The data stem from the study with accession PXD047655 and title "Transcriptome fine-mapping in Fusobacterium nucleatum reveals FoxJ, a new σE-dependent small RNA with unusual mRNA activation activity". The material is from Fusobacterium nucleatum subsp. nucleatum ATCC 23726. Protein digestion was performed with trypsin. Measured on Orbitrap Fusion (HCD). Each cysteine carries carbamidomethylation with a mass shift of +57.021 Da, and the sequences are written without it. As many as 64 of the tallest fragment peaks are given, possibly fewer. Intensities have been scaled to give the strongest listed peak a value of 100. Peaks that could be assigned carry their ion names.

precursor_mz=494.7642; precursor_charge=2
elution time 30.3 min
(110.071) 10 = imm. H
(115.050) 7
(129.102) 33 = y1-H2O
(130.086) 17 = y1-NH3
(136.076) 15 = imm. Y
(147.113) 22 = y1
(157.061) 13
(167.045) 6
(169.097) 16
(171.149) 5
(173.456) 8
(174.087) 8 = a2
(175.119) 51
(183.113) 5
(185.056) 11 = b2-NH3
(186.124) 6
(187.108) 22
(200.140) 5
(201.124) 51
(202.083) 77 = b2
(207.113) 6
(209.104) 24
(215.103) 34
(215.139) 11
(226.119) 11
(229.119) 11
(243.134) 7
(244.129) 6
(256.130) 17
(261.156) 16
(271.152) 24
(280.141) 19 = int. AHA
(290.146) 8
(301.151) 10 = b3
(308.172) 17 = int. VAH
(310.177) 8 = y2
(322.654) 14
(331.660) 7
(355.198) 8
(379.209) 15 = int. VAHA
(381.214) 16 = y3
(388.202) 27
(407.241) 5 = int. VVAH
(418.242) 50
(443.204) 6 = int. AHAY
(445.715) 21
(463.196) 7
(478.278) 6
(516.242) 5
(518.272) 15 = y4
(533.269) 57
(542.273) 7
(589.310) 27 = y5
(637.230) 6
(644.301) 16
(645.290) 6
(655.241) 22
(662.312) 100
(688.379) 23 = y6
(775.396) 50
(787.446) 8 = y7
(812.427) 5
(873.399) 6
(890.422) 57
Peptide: SNVVAHAYK
Probability: 0.99
Molecular formula: C44H69N13O13 | Theoretical neutral mass: 987.5138 Da | Error: +0.1 ppm | Matched intensity: 30% | Bond coverage: 7 of 8 | Protein: Glycerol-3-phosphate responsive antiterminator (glpP, D5R9W6) | Taxon: Fusobacterium nucleatum | Observed mass: 987.514 Da | Order not shown by the fragments: S1-N2
Apparently also in the isolation window: VDIEDKDR (2+, m/z 495.25): y1 175.119, b2 215.103, y2 290.146, y3 418.242, y4 533.269, y5 662.312, y6 775.396, y7 890.422